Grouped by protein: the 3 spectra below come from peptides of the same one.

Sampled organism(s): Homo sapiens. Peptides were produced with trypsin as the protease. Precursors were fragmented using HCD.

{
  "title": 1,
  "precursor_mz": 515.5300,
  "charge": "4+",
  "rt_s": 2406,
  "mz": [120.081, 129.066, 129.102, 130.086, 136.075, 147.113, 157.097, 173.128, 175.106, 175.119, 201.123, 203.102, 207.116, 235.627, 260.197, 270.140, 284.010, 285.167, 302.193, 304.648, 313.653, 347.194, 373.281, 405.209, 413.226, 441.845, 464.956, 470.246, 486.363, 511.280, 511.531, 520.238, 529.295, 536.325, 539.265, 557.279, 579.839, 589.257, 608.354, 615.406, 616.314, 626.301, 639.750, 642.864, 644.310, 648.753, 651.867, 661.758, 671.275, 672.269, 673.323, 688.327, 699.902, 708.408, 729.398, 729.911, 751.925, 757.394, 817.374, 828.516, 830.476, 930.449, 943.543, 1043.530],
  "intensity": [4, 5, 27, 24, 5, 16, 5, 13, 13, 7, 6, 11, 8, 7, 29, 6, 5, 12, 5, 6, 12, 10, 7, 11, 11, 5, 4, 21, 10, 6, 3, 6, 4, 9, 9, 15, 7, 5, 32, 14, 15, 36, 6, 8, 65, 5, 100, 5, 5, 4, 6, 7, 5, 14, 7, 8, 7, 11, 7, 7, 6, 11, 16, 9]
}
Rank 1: RQQGSSLSGSKDNVELILK
Confidence: probable, 90%
Identified fragments: 147.11: y1, 260.20: y2, 373.28: y3, 486.36: y4, 615.41: y5, 828.52: y7, 943.54: y8, 536.33: y9^2, 579.84: y10^2, 608.35: y11^2, 651.87: y12^2, 708.41: y13^2, 751.93: y14^2, 285.17: b2, 413.23: b3, 207.12: b3^2, 470.25: b4, 235.63: b4^2, 557.28: b5, 644.31: b6, 757.39: b7, 673.32: b13^2, 129.10: y1-H2O, 130.09: y1-NH3, 642.86: y12-H2O^2, 539.27: b5-H2O, 270.14: b5-H2O^2, 626.30: b6-H2O, 313.65: b6-H2O^2, 616.31: a6, 729.40: a7, 511.28: p-NH3^4, 173.13: internal SL-CO, 201.12: internal SL, 511.53: p-NH3^4+i

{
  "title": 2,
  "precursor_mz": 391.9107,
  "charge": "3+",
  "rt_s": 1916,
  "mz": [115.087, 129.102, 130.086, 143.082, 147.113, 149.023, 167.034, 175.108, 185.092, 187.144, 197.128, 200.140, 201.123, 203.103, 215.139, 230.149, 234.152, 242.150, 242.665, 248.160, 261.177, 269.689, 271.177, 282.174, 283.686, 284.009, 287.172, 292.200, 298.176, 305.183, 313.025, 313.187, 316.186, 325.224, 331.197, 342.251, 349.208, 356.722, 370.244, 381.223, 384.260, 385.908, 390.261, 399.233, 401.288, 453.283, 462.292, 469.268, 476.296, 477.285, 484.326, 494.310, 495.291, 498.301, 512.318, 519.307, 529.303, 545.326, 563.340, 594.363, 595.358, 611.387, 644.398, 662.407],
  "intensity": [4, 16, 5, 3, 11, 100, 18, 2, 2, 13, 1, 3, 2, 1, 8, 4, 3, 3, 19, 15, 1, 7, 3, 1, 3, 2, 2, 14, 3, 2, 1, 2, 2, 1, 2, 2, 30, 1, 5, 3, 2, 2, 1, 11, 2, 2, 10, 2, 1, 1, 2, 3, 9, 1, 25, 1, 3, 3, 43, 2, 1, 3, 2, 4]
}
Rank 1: AAKQLVTITTK
Confidence: secure, 99%
Identified fragments: 147.11: y1, 248.16: y2, 349.21: y3, 175.11: y3^2, 462.29: y4, 563.34: y5, 282.17: y5^2, 662.41: y6, 143.08: b2, 271.18: b3, 399.23: b4, 512.32: b5, 611.39: b6, 356.72: b7^2, 129.10: y1-H2O, 130.09: y1-NH3, 230.15: y2-H2O, 331.20: y3-H2O, 545.33: y5-H2O, 644.40: y6-H2O, 381.22: b4-H2O, 494.31: b5-H2O, 495.29: b5-NH3, 594.36: b6-NH3, 115.09: a2, 484.33: a5, 385.91: p-H2O^3, 185.09: internal TT-H2O, 187.14: internal TI-CO, 197.13: internal TI-H2O, 200.14: internal AK, 201.12: internal VT, 203.10: internal TT, 215.14: internal TI, 242.15: internal QL, 298.18: internal TIT-H2O, 316.19: internal TIT, 370.24: internal KQL

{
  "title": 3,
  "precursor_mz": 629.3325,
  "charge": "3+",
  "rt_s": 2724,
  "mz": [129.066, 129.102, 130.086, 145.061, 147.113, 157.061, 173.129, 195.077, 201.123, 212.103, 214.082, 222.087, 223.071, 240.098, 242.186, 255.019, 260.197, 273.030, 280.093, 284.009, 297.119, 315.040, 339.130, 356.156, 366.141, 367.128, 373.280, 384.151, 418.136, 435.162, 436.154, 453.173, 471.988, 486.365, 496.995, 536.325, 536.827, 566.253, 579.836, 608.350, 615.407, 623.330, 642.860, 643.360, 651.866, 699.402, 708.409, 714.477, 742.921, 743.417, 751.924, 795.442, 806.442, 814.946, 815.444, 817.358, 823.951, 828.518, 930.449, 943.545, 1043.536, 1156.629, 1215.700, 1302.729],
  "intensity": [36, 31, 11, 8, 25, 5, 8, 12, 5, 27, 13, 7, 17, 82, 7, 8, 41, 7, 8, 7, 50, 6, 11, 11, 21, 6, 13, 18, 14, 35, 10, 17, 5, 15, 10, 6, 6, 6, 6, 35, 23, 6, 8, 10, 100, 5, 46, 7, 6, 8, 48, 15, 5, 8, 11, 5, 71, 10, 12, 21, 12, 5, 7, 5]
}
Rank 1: [Gln->pyro-Glu]-QQGSSLSGSKDNVELILK
Confidence: secure, 99%
Identified fragments: 147.11: y1, 260.20: y2, 373.28: y3, 486.37: y4, 615.41: y5, 714.48: y6, 828.52: y7, 943.55: y8, 536.33: y9^2, 579.84: y10^2, 1215.70: y11, 608.35: y11^2, 1302.73: y12, 651.87: y12^2, 708.41: y13^2, 751.92: y14^2, 795.44: y15^2, 823.95: y16^2, 240.10: b2, 297.12: b3, 384.15: b4, 129.10: y1-H2O, 130.09: y1-NH3, 242.19: y2-H2O, 642.86: y12-H2O^2, 699.40: y13-H2O^2, 742.92: y14-H2O^2, 743.42: y14-NH3^2, 814.95: y16-H2O^2, 815.44: y16-NH3^2, 222.09: b2-H2O, 223.07: b2-NH3, 280.09: b3-NH3, 366.14: b4-H2O, 367.13: b4-NH3, 453.17: b5-H2O, 566.25: b6-H2O, 212.10: a2, 356.16: a4, 623.33: p-H2O^3, 145.06: internal GS, 173.13: internal SL-CO, 201.12: internal SL, 536.83: y9^2+i, 643.36: y12-H2O^2+i

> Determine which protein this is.
ARF GTPase-activating protein GIT2 (GIT2, Q14161).

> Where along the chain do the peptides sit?
RQQGSSLSGSKDNVELILK (356-374), QQGSSLSGSKDNVELILK (357-374), AAKQLVTITTK (745-755).

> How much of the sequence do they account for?
30 of 759 amino acid residues (4%).